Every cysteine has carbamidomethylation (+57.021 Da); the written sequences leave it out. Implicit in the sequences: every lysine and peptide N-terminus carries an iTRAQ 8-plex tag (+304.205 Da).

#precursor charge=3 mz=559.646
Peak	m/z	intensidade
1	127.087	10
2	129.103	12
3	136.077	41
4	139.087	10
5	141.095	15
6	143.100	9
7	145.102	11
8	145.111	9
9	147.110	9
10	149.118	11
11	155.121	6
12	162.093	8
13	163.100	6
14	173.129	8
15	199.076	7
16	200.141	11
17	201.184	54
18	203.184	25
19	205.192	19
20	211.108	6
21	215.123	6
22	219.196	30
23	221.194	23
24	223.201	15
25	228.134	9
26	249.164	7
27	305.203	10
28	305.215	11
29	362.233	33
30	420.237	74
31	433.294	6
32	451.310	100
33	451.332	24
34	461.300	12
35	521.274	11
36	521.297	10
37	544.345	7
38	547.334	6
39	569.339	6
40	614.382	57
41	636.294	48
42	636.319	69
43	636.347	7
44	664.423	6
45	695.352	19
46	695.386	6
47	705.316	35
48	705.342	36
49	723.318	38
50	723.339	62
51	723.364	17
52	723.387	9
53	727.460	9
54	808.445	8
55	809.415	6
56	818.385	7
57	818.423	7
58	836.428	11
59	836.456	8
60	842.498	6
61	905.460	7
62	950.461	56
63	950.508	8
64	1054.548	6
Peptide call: DTDSINLYK, 0.99
Cleavages seen: 8 of 8
Organism: Felis catus
Observed mass: 1675.916 Da
Residues whose order the peaks leave open: none
What each peak is: 451.310 is y1, 420.237 is b1, 636.319 is b3, 723.339 is b4, 614.382 is y2, 950.461 is b6, 136.077 is imm(Y), 705.342 is b4-H2O, 836.428 is b5, 521.297 is b2, 228.134 is internal IN, 727.460 is y3, 818.423 is b5-H2O

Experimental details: The origin of the sample is Felis catus. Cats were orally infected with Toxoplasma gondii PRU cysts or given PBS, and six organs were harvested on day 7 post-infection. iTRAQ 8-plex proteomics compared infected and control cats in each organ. Conditions of this sample: time: 7 days post-infection. The enzyme used for digestion was trypsin. Instrument: TripleTOF 5600.